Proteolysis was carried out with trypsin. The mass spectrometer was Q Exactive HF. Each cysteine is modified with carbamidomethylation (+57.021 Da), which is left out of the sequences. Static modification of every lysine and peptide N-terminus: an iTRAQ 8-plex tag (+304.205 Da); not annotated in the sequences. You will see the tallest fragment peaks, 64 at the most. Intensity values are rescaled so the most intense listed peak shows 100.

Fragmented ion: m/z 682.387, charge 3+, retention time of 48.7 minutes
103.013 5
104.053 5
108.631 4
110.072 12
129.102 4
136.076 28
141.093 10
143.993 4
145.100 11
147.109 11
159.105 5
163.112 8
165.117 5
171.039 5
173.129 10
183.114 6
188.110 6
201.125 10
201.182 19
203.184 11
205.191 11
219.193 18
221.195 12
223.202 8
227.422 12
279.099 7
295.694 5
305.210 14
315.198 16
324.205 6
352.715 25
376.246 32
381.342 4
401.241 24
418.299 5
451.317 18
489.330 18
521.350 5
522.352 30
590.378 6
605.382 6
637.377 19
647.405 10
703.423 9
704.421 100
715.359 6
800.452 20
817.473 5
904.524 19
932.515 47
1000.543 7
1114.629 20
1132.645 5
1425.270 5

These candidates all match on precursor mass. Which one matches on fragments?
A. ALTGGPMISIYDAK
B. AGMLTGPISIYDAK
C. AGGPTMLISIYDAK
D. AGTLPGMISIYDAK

A

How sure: near certain
Peak assignments: 451.317 is y1, 522.352 is y2, 637.377 is y3, 800.452 is y4, 1000.543 is y6, 376.246 is b1, 489.330 is b2, 590.378 is b3, 647.405 is b4, 704.421 is b5, 932.515 is b7, 1114.629 is b9-H2O, 904.524 is a7, 279.099 is YD internal, 104.053 is Imm-M, 136.076 is Imm-Y, 305.210 is tag ion